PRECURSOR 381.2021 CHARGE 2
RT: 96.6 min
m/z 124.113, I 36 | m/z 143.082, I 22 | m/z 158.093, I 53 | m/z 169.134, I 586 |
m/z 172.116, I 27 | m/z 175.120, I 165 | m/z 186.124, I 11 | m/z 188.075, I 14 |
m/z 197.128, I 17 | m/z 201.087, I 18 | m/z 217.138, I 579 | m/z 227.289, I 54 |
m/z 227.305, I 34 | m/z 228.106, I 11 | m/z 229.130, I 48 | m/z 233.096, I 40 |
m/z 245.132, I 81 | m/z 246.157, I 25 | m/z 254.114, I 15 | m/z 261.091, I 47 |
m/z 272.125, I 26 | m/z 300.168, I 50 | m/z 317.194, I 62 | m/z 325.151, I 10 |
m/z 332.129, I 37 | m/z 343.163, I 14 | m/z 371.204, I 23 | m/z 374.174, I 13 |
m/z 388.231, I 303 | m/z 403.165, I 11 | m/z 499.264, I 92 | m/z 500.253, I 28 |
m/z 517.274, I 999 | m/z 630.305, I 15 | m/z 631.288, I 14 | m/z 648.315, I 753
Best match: IMEAAAR
Certainty: 0.99
Modifications: none | Calculated mass: 760.3902 Da | Error: -0.7 ppm | Intensity explained: 82% | Cleavages seen: 6 of 6 | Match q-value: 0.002 | Neutral mass: 760.390 Da
Peak identities:
m/z 124.113, I 36, id n/a | m/z 143.082, I 22, id int AA | m/z 158.093, I 53, id y1-NH3 | m/z 169.134, I 586, id n/a |
m/z 172.116, I 27, id n/a | m/z 175.120, I 165, id y1 | m/z 186.124, I 11, id n/a | m/z 188.075, I 14, id n/a |
m/z 197.128, I 17, id n/a | m/z 201.087, I 18, id int EA | m/z 217.138, I 579, id a2 | m/z 227.289, I 54, id n/a |
m/z 227.305, I 34, id n/a | m/z 228.106, I 11, id n/a | m/z 229.130, I 48, id y2-NH3 | m/z 233.096, I 40, id int ME-CO |
m/z 245.132, I 81, id b2 | m/z 246.157, I 25, id y2 | m/z 254.114, I 15, id int EAA-H2O | m/z 261.091, I 47, id int ME |
m/z 272.125, I 26, id int EAA | m/z 300.168, I 50, id y3-NH3 | m/z 317.194, I 62, id y3 | m/z 325.151, I 10, id n/a |
m/z 332.129, I 37, id int MEA | m/z 343.163, I 14, id int EAAA | m/z 371.204, I 23, id y4-NH3 | m/z 374.174, I 13, id b3 |
m/z 388.231, I 303, id y4 | m/z 403.165, I 11, id int MEAA | m/z 499.264, I 92, id y5-H2O | m/z 500.253, I 28, id y5-NH3 |
m/z 517.274, I 999, id y5 | m/z 630.305, I 15, id y6-H2O | m/z 631.288, I 14, id y6-NH3 | m/z 648.315, I 753, id y6

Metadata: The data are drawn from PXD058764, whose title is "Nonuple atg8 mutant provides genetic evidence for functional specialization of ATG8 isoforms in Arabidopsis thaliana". The origin of the sample is Arabidopsis thaliana. The sample: strain: Col-0; material: seedlings, 7-day-old; extract: streptavidin pull-down of biotinylated proteins, on-bead trypsin digest. Proteins were proteolysed with trypsin. Spectra were recorded on Orbitrap Exploris 480 using HCD fragmentation.